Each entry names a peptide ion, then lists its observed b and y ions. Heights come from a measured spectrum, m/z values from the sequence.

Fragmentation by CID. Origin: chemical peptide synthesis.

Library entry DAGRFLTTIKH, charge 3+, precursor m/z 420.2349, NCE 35
156.077 <35> (y1); 187.071 <19> (b2); 199.132 <5> (y3++); 249.655 <14> (y4++);
274.135 <4> (b5++); 284.172 <9> (y2); 300.179 <21> (y5++); 330.677 <23> (b6++);
356.721 <4> (y6++); 381.201 <21> (b7++); 397.256 <23> (y3); 400.194 <28> (b4);
431.725 <4> (b8++); 488.267 <7> (b9++); 498.303 <46> (y4); 508.306 <7> (y8++);
536.817 <100> (y9++); 547.262 <16> (b5); 552.314 <7> (b10++); 572.335 <14> (y10++);
599.351 <44> (y5); 660.346 <25> (b6); 761.394 <7> (b7); 862.442 <2> (b8);
975.526 <9> (b9)

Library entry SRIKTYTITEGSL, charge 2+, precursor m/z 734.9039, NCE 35
244.140 <7> (b2); 276.155 <5> (y3); 357.224 <14> (b3); 375.219 <9> (b6++);
405.198 <7> (y4); 425.743 <5> (b7++); 482.285 <9> (b8++); 485.319 <27> (b4);
506.246 <32> (y5); 532.809 <9> (b9++); 556.795 <7> (y10++); 586.367 <25> (b5);
597.330 <41> (b10++); 613.337 <11> (y11++); 619.330 <16> (y6); 625.841 <41> (b11++);
669.357 <100> (b12++); 691.388 <9> (y12++); 720.377 <11> (y7); 749.430 <25> (b6);
850.478 <16> (b7); 883.441 <9> (y8); 963.562 <84> (b8); 984.488 <5> (y9);
1064.610 <25> (b9); 1112.583 <2> (y10); 1193.652 <14> (b10); 1225.667 <7> (y11);
1250.674 <5> (b11)

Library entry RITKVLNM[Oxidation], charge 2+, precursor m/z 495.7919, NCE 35
166.053 <36> (y1); 280.096 <50> (y2); 356.247 <14> (b6++); 371.240 <14> (b3);
393.180 <29> (y3); 413.269 <21> (b7++); 499.335 <7> (b4); 598.404 <64> (b5);
711.488 <100> (b6); 721.391 <7> (y6); 825.531 <43> (b7)

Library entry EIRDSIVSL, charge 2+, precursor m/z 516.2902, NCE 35
219.134 <58> (y2); 318.202 <11> (y3); 399.235 <3> (b3); 407.227 <4> (b7++);
431.286 <2> (y4); 450.743 <37> (b8++); 451.769 <2> (y8++); 601.294 <5> (b5);
633.345 <2> (y6); 714.378 <22> (b6); 789.446 <3> (y7); 813.446 <100> (b7);
900.479 <12> (b8)

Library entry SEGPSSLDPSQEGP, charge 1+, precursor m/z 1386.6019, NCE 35
430.193 <2> (y4); 517.225 <3> (y5); 614.278 <100> (y6); 658.304 <3> (b7);
729.305 <23> (y7); 773.331 <23> (b8); 842.389 <2> (y8); 870.384 <1> (b9);
929.421 <7> (y9); 957.416 <7> (b10); 1016.453 <3> (y10); 1085.475 <33> (b11);
1113.506 <23> (y11); 1170.527 <85> (y12); 1214.517 <91> (b12); 1271.539 <72> (b13)

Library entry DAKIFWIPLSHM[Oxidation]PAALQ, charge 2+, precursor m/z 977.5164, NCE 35
315.166 <1> (b3); 402.235 <1> (y4); 428.250 <6> (b4); 499.287 <6> (y5);
575.319 <8> (b5); 646.323 <3> (y6); 690.361 <2> (y12++); 728.376 <2> (b12++);
761.398 <19> (b6); 776.903 <2> (b13++); 783.382 <5> (y7); 812.421 <9> (b14++);
847.940 <28> (b15++); 870.414 <10> (y8); 874.482 <71> (b7); 884.484 <6> (y15++);
904.482 <58> (b16++); 920.003 <16> (y16++); 1080.551 <100> (y10); 1084.619 <7> (b9);
1171.651 <3> (b10); 1193.635 <20> (y11); 1308.710 <5> (b11); 1379.714 <12> (y12);
1455.745 <11> (b12); 1526.782 <11> (y13); 1639.866 <4> (y14); 1694.872 <1> (b15)

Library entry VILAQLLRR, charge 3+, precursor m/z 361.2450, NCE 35
213.160 <12> (b2); 343.227 <1> (y5++); 378.746 <5> (y6++); 435.288 <100> (y7++);
491.830 <7> (y8++)

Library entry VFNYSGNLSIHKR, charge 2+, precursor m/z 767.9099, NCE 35
247.144 <7> (b2); 303.214 <9> (y2); 361.187 <19> (b3); 377.240 <3> (y6++);
434.262 <2> (y7++); 440.273 <37> (y3); 506.288 <11> (y9++); 524.250 <9> (b4);
553.357 <19> (y4); 587.820 <21> (y10++); 611.282 <4> (b5); 616.807 <2> (b11++);
640.389 <44> (y5); 644.841 <60> (y11++); 668.304 <6> (b6); 680.854 <2> (b12++);
718.376 <38> (y12++); 753.473 <21> (y6); 782.347 <3> (b7); 867.516 <12> (y7);
895.431 <10> (b8); 924.537 <52> (y8); 982.463 <3> (b9); 1011.569 <100> (y9);
1095.547 <4> (b10); 1174.633 <27> (y10); 1232.606 <16> (b11); 1288.676 <25> (y11);
1360.701 <30> (b12)

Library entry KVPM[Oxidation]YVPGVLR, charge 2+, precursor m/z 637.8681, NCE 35
524.286 <100> (y9++); 541.346 <9> (y5); 573.821 <10> (y10++); 803.477 <6> (y7);
1047.566 <9> (y9)

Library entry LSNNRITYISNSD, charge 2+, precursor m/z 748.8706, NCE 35
221.077 <1> (y2); 335.120 <3> (y3); 422.152 <21> (y4); 481.756 <1> (b8++);
535.236 <16> (y5); 538.298 <2> (b9++); 581.814 <1> (b10++); 585.310 <5> (b5);
591.791 <2> (y10++); 638.836 <10> (b11++); 648.813 <3> (y11++); 682.352 <28> (b12++);
692.329 <8> (y12++); 698.299 <35> (y6); 799.347 <30> (y7); 912.431 <2> (y8);
962.505 <27> (b8); 1068.532 <1> (y9); 1075.589 <100> (b9); 1162.621 <9> (b10);
1182.575 <1> (y10); 1276.664 <2> (b11); 1296.618 <1> (y11)

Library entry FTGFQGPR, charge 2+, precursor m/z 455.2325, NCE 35
175.119 <1> (y1); 249.123 <33> (b2); 272.172 <3> (y2); 306.145 <3> (b3);
329.193 <22> (y3); 381.698 <8> (y7++); 581.272 <8> (b5); 604.320 <6> (y5);
638.293 <1> (b6); 661.342 <100> (y6); 762.389 <8> (y7)

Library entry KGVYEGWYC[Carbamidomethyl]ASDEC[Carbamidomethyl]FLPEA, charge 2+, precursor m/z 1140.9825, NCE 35
429.234 <9> (y4); 448.255 <2> (b4); 576.303 <1> (y5); 577.298 <4> (b5);
634.320 <2> (b6); 708.798 <2> (b12++); 736.333 <2> (y6); 820.399 <13> (b7);
853.335 <3> (b14++); 865.376 <2> (y7); 926.869 <8> (b15++); 980.403 <2> (y8);
983.462 <56> (b8); 1031.937 <11> (b17++); 1067.435 <3> (y9); 1096.459 <31> (b18++);
1214.530 <11> (b10); 1298.503 <7> (y11); 1301.562 <6> (b11); 1416.589 <7> (b12);
1461.566 <6> (y12); 1545.631 <7> (b13); 1704.667 <3> (y14); 1705.662 <6> (b14);
1852.731 <13> (b15); 1965.815 <100> (b16)

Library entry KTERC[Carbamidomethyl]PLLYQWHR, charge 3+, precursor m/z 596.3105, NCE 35
175.119 <5> (y1); 249.632 <2> (y3++); 258.150 <2> (b4++); 312.178 <5> (y2);
313.662 <2> (y4++); 338.166 <2> (b5++); 359.193 <2> (b3); 386.692 <3> (b6++);
395.193 <9> (y5++); 443.234 <15> (b7++); 451.735 <5> (y6++); 498.257 <24> (y3);
499.776 <25> (b8++); 508.277 <5> (y7++); 515.294 <5> (b4); 556.804 <11> (y8++);
581.308 <27> (b9++); 626.316 <22> (y4); 636.819 <10> (y9++); 645.337 <11> (b10++);
675.324 <4> (b5); 714.870 <8> (y10++); 738.377 <5> (b11++); 772.377 <7> (b6);
779.391 <21> (y11++); 789.379 <39> (y5); 806.906 <23> (b12++); 829.915 <100> (y12++);
885.461 <4> (b7); 902.463 <13> (y6); 998.545 <5> (b8); 1015.547 <1> (y7);
1161.609 <1> (b9)

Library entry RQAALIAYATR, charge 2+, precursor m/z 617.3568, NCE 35
347.204 <25> (y3); 362.727 <12> (b7++); 510.267 <12> (y4); 540.325 <25> (b5);
581.304 <25> (y5); 653.409 <38> (b6); 694.388 <12> (y6); 724.446 <62> (b7);
807.472 <12> (y7); 878.509 <25> (y8); 887.510 <38> (b8); 949.547 <38> (y9);
958.547 <38> (b9); 1059.595 <50> (b10); 1077.605 <100> (y10)